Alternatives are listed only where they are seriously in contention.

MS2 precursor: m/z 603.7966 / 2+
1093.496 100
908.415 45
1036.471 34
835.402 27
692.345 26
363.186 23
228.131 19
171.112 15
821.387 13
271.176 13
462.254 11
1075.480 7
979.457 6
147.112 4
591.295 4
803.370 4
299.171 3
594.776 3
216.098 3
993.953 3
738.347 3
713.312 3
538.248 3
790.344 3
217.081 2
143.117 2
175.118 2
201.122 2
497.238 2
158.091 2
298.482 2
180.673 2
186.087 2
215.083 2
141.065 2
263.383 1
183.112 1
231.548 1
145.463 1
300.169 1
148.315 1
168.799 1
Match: IGGASETEVSEK, confident, 99%
Formula: C49H83N13O22
Mass error: +0.9 ppm
Explained intensity: 85%
Backbone bonds with an ion: 10 of 11
Observed mass: 1205.579 Da
Residues the ladder does not order: S10-E11
Peaks accounted for: a2 = 143.117; y1 = 147.112; b2 = 171.112; internal-GGA = 186.087; internal-GAS = 216.098; internal-SE = 217.081; b3 = 228.131; a4 = 271.176; b4 = 299.171; y3 = 363.186; y4 = 462.254; b6-18 = 497.238; y11-18^2 = 538.248; y5 = 591.295; y6 = 692.345; y7-18 = 803.370; y7 = 821.387; y8 = 908.415; y9 = 979.457; y10 = 1036.471; y11-18 = 1075.480; y11 = 1093.496

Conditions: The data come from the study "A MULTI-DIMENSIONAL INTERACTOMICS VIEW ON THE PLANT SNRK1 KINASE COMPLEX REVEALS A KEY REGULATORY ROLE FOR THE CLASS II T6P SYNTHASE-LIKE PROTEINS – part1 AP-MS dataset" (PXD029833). This sample is of Arabidopsis thaliana origin. GSrhino tag affinity purification on IgG magnetic beads from total protein extracts (some with DSP cross-linking or digitonin, or TAP), on-bead or in-solution Trypsin/Lys-C digestion, label-free LC-MS/MS on LTQ Orbitrap Velos or Q Exactive. The sample was digested using trypsin.